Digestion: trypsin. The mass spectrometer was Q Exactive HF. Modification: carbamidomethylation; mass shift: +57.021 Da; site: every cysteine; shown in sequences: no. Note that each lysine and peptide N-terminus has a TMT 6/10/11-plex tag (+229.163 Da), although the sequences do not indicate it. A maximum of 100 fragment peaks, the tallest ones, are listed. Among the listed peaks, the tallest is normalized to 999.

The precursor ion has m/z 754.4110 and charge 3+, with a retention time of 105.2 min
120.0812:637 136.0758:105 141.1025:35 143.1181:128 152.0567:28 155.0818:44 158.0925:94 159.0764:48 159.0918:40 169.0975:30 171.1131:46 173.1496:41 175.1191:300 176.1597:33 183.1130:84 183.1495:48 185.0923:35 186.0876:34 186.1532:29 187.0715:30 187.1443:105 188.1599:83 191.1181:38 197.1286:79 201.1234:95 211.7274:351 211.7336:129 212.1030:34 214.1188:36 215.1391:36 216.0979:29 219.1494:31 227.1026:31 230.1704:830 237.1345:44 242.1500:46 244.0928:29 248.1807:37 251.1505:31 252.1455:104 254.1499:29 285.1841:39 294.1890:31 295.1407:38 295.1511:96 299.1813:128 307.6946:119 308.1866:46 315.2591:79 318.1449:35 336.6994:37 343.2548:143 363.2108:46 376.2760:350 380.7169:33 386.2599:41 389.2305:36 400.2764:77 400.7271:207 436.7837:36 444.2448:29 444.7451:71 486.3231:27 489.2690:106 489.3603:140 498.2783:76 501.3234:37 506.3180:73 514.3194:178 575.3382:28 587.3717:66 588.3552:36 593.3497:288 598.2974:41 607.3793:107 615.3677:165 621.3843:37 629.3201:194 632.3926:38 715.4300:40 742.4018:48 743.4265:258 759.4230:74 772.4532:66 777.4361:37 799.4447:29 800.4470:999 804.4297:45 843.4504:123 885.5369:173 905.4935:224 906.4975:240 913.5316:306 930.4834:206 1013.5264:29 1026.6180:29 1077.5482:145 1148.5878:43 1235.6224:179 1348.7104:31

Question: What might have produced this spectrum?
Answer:
  LGNTQGIISAFSTIMSVHR: firm

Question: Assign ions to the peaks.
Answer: 120.0812 is Imm-F, 143.1181 is internal GI-CO, 158.0925 is y(1)-NH3, 159.0764 is internal SA, 171.1131 is internal GI, 175.1191 is y(1), 183.1130 is internal IS-H2O, 186.0876 is internal QG, 187.1443 is internal TI-CO, 197.1286 is internal TI-H2O, 201.1234 is internal IS, 215.1391 is internal TI, 216.0979 is internal NT, 230.1704 is cleaved tag, 237.1345 is internal VH, 295.1511 is y(2)-NH3, 315.2591 is a(1), 343.2548 is b(1), 400.2764 is b(2), 486.3231 is a(3), 498.2783 is y(4), 514.3194 is b(3), 587.3717 is a(4), 615.3677 is b(4), 629.3201 is y(5), 715.4300 is a(5), 742.4018 is y(6), 743.4265 is b(5), 772.4532 is a(6), 800.4470 is b(6), 843.4504 is y(7), 885.5369 is a(7), 913.5316 is b(7), 930.4834 is y(8), 1026.6180 is b(8), 1077.5482 is y(9), 1148.5878 is y(10), 1235.6224 is y(11), 1348.7104 is y(12)

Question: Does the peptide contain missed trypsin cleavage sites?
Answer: Missed cleavages: none.

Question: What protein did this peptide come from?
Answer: ATP synthase peripheral stalk subunit OSCP, mitochondrial (Atp5po, Q9DB20), residues 118 to 136.

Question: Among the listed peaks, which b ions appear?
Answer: b1, b2, b3, b4, b5, b6, b7 and b8.